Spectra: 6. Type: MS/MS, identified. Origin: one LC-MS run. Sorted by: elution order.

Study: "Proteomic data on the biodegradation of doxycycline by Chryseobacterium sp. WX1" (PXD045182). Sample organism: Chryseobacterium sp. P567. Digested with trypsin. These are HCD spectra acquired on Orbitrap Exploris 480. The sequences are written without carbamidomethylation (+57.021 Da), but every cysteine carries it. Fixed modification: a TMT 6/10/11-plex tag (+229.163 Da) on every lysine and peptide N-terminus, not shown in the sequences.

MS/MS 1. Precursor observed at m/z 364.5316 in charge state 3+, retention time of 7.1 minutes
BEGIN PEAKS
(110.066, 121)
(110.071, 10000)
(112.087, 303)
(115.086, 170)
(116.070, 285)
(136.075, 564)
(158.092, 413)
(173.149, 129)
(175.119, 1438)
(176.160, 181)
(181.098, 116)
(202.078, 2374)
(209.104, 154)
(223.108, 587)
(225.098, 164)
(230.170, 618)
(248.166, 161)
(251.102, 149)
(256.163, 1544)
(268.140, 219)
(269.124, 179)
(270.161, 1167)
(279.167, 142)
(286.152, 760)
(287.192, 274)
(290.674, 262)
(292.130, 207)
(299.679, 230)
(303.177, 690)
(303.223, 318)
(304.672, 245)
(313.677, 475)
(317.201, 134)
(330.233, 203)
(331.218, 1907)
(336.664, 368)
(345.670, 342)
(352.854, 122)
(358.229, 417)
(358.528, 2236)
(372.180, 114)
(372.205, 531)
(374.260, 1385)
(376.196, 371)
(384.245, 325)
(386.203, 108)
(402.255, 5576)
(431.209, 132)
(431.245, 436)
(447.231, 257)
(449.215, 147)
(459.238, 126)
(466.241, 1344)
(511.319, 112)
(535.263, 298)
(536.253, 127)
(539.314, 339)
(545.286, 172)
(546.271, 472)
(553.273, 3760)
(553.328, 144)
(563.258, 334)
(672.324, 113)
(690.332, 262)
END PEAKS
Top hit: TAHSYQR
Assignment confidence: very high
Alternatives: none close
Chemical formula: C44[13C]4H75N14[15N]O14
Cleavages seen: 6 of 6
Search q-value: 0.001
Fragment matches: y1 (175.119), y2 (303.177), y3 (466.241), y4 (553.273), y5 (690.332), y5++ (345.670), b1 (331.218), b2 (402.255), b3 (539.314), b3++ (270.161), b4++ (313.677), b6++ (459.238), y1-NH3 (158.092), y2-NH3 (286.152), y3-NH3 (449.215), y4-H2O (535.263), y5-H2O (672.324), y5-H2O++ (336.664), y6-H2O++ (372.180), b2-H2O (384.245), b4-H2O++ (304.672), b5-H2O++ (386.203), a1 (303.223), a2 (374.260), a3 (511.319), precursor-H2O+++ (358.528), AH internal (209.104), SY-CO internal (223.108), HS internal (225.098), SY internal (251.102), YQ internal (292.130), immonium H (110.071), immonium R-NH3 (112.087), immonium Y (136.075), intact tag (230.170)

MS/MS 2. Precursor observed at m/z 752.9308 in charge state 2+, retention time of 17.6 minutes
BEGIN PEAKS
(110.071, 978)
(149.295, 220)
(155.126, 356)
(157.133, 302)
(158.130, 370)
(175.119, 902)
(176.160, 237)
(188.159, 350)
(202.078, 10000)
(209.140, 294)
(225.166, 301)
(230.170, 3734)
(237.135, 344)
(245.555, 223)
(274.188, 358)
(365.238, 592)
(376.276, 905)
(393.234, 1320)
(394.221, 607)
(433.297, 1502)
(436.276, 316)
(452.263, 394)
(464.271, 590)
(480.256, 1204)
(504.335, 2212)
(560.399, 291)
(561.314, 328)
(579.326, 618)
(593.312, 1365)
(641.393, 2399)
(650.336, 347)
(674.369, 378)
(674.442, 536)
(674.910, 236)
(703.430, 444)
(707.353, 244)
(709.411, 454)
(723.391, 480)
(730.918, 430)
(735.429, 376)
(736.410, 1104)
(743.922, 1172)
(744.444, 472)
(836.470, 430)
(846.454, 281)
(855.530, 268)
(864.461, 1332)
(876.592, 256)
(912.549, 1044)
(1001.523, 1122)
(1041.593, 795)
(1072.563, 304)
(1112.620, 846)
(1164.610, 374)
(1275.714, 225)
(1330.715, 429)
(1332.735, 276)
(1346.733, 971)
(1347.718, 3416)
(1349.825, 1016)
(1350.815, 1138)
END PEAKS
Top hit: YAEGTIHAGK
Assignment confidence: very high
Alternatives: none close
Chemical formula: C62[13C]8H111N15[15N]2O19
Cleavages seen: 8 of 9
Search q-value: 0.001
Fragment matches: y1 (376.276), y2 (433.297), y3 (504.335), y4 (641.393), y6 (855.530), y7 (912.549), y8 (1041.593), y9 (1112.620), b1 (393.234), b2 (464.271), b3 (593.312), b4 (650.336), b6 (864.461), b7 (1001.523), b8 (1072.563), b6-H2O (846.454), a1 (365.238), a2 (436.276), a6 (836.470), precursor-H2O++ (743.922), immonium H (110.071), intact tag (230.170)

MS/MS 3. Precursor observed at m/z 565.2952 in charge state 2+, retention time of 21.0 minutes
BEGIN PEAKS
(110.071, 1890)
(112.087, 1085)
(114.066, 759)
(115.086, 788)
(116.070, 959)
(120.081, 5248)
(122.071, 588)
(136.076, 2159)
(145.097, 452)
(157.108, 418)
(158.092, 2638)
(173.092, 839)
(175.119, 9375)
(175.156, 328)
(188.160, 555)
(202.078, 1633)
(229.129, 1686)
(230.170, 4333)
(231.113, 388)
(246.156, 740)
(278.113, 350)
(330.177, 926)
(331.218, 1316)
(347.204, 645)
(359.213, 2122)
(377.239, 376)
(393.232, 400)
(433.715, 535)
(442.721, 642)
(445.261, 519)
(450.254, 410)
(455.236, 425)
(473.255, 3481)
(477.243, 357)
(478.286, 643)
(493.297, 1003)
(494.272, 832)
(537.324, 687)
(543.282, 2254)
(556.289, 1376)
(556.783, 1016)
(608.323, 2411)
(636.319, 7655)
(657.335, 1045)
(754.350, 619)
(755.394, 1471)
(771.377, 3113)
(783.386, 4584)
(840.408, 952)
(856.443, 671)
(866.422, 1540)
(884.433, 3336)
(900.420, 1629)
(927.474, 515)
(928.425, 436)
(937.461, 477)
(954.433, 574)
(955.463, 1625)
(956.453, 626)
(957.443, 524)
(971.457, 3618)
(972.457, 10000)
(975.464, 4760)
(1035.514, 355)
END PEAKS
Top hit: ENYFTAR
Assignment confidence: very high
Alternatives: none close
Chemical formula: C48[13C]4H77N12[15N]O15
Cleavages seen: 6 of 6
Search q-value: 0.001
Fragment matches: y1 (175.119), y2 (246.156), y3 (347.204), y4 (494.272), y5 (657.335), y6 (771.377), b1 (359.213), b2 (473.255), b3 (636.319), b4 (783.386), b5 (884.433), b6 (955.463), y1-H2O (157.108), y1-NH3 (158.092), y2-NH3 (229.129), y3-NH3 (330.177), y4-NH3 (477.243), y6-NH3 (754.350), b5-H2O (866.422), b6-H2O (937.461), a1 (331.218), a2 (445.261), a3 (608.323), a4 (755.394), a5 (856.443), a6 (927.474), precursor-H2O++ (556.289), precursor-NH3++ (556.783), TA-CO internal (145.097), TA internal (173.092), NY internal (278.113), immonium R-NH3 (112.087), immonium F (120.081), immonium Y (136.076), intact tag (230.170)

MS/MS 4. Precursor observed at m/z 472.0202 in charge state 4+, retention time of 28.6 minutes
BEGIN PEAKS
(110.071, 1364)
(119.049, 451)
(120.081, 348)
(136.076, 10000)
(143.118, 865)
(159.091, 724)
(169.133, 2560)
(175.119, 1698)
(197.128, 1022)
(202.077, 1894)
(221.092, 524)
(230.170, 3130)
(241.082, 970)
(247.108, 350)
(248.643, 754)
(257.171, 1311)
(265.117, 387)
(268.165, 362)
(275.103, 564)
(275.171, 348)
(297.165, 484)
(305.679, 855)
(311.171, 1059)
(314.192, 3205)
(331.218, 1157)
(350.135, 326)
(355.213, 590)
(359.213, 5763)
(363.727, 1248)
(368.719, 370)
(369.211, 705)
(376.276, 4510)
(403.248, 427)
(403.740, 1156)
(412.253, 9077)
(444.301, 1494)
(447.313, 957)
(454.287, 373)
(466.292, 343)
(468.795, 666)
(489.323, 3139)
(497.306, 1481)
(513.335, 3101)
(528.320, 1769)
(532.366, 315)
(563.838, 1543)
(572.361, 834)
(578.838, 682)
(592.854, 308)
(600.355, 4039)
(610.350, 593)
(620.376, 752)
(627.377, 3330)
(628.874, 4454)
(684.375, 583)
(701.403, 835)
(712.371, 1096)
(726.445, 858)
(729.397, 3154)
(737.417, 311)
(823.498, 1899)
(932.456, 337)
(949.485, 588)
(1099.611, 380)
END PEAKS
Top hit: ELQEYGLPVNHK
Assignment confidence: very high
Alternatives: none close
Chemical formula: C80[13C]8H139N19[15N]2O24
Cleavages seen: 10 of 11
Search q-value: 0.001
Fragment matches: y1 (376.276), y2 (513.335), y2++ (257.171), y3 (627.377), y3++ (314.192), y4 (726.445), y4++ (363.727), y5 (823.498), y5++ (412.253), y5+++ (275.171), y6++ (468.795), y7++ (497.306), y8++ (578.838), b1 (359.213), b3 (600.355), b4 (729.397), b6 (949.485), y3-NH3 (610.350), y3-NH3++ (305.679), y4-NH3++ (355.213), y5-NH3++ (403.740), b2-H2O (454.287), b4-NH3 (712.371), b6-NH3 (932.456), a1 (331.218), a2 (444.301), a3 (572.361), a4 (701.403), PV-CO internal (169.133), PV internal (197.128), YG internal (221.092), GLP internal (268.165), PVN internal (311.171), EYG internal (350.135), immonium H (110.071), immonium Y (136.076), intact tag (230.170)

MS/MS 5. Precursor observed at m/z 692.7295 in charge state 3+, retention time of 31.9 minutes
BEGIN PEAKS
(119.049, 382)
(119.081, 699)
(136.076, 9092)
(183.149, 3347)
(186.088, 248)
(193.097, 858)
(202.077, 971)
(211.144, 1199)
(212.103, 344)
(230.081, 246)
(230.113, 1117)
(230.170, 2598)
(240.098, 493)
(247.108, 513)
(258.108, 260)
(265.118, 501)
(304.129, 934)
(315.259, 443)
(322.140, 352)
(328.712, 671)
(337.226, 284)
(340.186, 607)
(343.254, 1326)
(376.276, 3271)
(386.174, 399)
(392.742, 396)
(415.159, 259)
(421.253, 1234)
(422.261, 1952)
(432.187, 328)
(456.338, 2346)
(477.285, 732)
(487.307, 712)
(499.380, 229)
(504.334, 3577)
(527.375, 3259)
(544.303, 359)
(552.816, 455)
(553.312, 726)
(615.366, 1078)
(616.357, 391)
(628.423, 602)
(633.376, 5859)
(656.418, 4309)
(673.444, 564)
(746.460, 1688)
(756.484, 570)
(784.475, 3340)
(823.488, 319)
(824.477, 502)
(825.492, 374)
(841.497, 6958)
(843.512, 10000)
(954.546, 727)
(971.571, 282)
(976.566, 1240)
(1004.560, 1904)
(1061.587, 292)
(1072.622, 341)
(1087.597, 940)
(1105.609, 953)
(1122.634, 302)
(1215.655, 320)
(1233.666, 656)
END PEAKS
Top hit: LLAEQGYTQPIEQK
Assignment confidence: very high
Alternatives: none close
Chemical formula: C88[13C]8H156N20[15N]2O28
Cleavages seen: 13 of 13
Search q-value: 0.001
Fragment matches: y1 (376.276), y2 (504.334), y3 (633.376), y4 (746.460), y5 (843.512), y5++ (422.261), y6 (971.571), y7 (1072.622), b1 (343.254), b2 (456.338), b3 (527.375), b4 (656.418), b5 (784.475), b6 (841.497), b7 (1004.560), b8 (1105.609), b9 (1233.666), y2-NH3 (487.307), y3-H2O (615.366), y6-NH3 (954.546), y6-H2O++ (477.285), b6-H2O (823.488), b6-NH3 (824.477), b8-H2O (1087.597), b9-H2O (1215.655), a1 (315.259), a3 (499.380), a4 (628.423), a5 (756.484), a7 (976.566), PI-CO internal (183.149), QG internal (186.088), PI internal (211.144), TQ-H2O internal (212.103), TQ internal (230.113), EQ-H2O internal (240.098), YT-H2O internal (247.108), EQ internal (258.108), YT internal (265.118), GYT-H2O internal (304.129), GYT internal (322.140), PIE internal (340.186), immonium Y (136.076), intact tag (230.170)

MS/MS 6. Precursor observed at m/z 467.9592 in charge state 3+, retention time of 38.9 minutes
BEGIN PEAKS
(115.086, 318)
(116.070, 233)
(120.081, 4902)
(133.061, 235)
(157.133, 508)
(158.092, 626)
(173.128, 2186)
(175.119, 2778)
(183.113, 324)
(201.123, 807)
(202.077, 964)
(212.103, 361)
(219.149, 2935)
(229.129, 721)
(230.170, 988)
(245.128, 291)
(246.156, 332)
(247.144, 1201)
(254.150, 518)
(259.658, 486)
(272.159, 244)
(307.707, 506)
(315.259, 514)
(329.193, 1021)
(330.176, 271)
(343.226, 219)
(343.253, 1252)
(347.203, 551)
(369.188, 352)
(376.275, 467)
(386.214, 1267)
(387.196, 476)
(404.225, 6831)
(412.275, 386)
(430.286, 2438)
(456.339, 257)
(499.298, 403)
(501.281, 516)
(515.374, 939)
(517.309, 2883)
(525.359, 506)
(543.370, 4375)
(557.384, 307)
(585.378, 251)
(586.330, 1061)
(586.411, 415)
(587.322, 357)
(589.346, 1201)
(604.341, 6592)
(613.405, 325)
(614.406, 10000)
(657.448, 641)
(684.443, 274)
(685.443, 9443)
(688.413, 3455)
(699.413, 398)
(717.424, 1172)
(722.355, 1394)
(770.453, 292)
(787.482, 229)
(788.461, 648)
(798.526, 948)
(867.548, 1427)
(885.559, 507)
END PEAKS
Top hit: ISIAALSLGTAR
Assignment confidence: very high
Alternatives: none close
Chemical formula: C59[13C]4H113N16[15N]O18
Cleavages seen: 11 of 11
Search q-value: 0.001
Fragment matches: y1 (175.119), y2 (246.156), y3 (347.203), y4 (404.225), y5 (517.309), y6 (604.341), y7 (717.424), y8 (788.461), b1 (343.253), b2 (430.286), b3 (543.370), b4 (614.406), b5 (685.443), b6 (798.526), b7 (885.559), y1-NH3 (158.092), y2-NH3 (229.129), y3-H2O (329.193), y3-NH3 (330.176), y4-H2O (386.214), y4-NH3 (387.196), y5-H2O (499.298), y6-H2O (586.330), y7-H2O (699.413), y8-H2O (770.453), b2-H2O (412.275), b3-H2O (525.359), b7-H2O (867.548), a1 (315.259), a3 (515.374), a4 (586.411), a5 (657.448), SI-CO internal (173.128), SI-H2O internal (183.113), SI internal (201.123), SIA-H2O internal (254.150), SIA internal (272.159), intact tag (230.170)